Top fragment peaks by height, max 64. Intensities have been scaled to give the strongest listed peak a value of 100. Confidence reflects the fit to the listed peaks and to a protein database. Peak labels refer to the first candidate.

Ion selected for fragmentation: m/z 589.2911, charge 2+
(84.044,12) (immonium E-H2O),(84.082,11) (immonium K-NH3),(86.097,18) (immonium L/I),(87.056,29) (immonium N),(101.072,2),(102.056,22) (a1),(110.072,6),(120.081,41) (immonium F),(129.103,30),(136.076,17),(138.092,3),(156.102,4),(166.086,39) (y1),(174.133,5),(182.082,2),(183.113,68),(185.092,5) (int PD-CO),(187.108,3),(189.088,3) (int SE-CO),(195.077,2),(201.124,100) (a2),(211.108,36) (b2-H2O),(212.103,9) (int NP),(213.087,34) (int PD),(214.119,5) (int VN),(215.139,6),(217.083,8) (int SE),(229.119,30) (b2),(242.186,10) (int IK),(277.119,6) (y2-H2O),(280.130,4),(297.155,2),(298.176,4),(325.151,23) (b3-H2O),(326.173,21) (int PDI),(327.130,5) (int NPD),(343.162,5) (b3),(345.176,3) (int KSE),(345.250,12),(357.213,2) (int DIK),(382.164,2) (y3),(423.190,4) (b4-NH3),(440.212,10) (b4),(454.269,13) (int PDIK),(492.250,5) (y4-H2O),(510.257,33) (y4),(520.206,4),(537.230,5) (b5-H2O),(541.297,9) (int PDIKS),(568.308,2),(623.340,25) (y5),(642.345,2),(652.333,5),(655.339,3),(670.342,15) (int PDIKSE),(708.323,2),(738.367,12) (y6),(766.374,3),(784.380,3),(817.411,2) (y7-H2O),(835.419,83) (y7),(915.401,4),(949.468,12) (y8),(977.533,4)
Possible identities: {"EVNPDIKSEF": "99%"}
Elemental formula: C52H80N12O19
Monoisotopic mass: 1176.5663 Da
Error: +1.2 ppm
Explained intensity: 78%
Backbone bonds with an ion: 7 of 9
Taxon: Homo sapiens
Precursor neutral mass: 1176.568 Da

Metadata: Sample origin: Homo sapiens. Sample conditions: extract: MHC class I immunoprecipitated peptides. The peptides went into the measurement without being digested by a protease. MS used: orbitrap.